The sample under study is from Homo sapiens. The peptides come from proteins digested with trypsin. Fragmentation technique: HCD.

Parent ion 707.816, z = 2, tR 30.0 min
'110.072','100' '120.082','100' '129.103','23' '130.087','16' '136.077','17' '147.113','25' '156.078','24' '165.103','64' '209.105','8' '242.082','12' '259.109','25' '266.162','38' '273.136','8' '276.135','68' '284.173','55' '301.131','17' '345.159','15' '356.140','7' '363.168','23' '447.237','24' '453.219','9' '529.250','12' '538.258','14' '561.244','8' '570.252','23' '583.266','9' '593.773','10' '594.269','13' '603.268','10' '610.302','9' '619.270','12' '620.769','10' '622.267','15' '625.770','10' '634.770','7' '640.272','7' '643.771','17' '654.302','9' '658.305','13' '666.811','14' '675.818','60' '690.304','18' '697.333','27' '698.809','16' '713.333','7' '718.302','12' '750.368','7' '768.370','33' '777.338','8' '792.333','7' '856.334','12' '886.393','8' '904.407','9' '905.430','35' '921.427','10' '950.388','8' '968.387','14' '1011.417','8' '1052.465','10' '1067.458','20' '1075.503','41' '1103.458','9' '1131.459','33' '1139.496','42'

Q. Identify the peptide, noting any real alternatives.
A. {"FQSM[Oxidation]HASYYHK": "99%"}

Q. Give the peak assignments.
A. imm. H = 110.07 | imm. F = 120.08 | b(2) = 276.14 | precursor-CH4SO^2 = 675.82 | y(2) = 284.17 | y(9) = 1139.50 | y(9)-CH4SO = 1075.50 | y(2)-H2O = 266.16 | y(7) = 905.43 | b(9) = 1131.46 | y(6) = 768.37 | y(5) = 697.33 | y(1) = 147.11 | b(2)-NH3 = 259.11 | y(3) = 447.24 | b(3) = 363.17 | y(9)^2 = 570.25 | y(1)-H2O = 129.10 | b(9)-CH4SO = 1067.46 | a(6) = 690.30 | internal-YH = 301.13 | imm. Y = 136.08 | y(1)-NH3 = 130.09 | precursor-H2O^2 = 698.81 | b(3)-H2O = 345.16 | y(9)-CH4SO^2 = 538.26 | b(6) = 718.30 | y(8) = 1052.47 | y(10)-NH3^2 = 625.77 | y(7)^2 = 453.22 | b(6)-CH4SO = 654.30 | y(4) = 610.30 | b(5)-CH4SO = 583.27 | y(9)-H2O^2 = 561.24 | internal-YH-CO = 273.14 | internal-HA = 209.11 | b(8)-H2O = 950.39 | internal-M[Oxidation]HA = 356.14 | b(10)^2 = 634.77